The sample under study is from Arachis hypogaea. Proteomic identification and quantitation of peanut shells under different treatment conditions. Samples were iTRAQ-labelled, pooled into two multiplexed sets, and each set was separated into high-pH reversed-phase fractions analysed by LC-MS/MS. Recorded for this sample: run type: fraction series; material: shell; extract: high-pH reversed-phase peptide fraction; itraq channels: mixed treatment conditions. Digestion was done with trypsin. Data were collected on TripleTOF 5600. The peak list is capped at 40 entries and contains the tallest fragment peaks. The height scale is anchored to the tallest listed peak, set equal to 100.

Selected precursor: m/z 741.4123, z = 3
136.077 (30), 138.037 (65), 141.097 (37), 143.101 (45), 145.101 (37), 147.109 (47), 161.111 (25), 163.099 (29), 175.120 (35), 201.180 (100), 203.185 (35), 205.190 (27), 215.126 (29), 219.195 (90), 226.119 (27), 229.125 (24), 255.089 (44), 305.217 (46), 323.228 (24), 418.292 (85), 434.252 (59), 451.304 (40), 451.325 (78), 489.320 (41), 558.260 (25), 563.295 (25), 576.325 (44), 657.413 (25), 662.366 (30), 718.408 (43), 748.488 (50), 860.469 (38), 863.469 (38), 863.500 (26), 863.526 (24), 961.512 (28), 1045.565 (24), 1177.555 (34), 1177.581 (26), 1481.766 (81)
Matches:
1. [iTRAQ8plex]-EAAAAAAANPQGFPSLK[iTRAQ8plex] | probable
Modifications: an iTRAQ 8-plex tag on the N-terminus and an iTRAQ 8-plex tag on K17 | Formula: C85[13C]14H160N26[15N]2O29 | Precursor mass error: -7.4 ppm | Intensity explained: 20% | Backbone bonds with an ion: 7 of 16 | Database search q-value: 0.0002 | From protein: Uncharacterized protein (Ahy_B03g062304, A0A444ZTU3) | Residues: 24-40 | Taxon: Arachis hypogaea | Residues the ladder does not order: A8-N9, P10-F13, P14-L16
Matched peaks: b(1) (434.25), y(1) (451.33), b(3) (576.33), b(5) (718.41), y(4) (748.49), b(7) (860.47), b(9) (1045.57)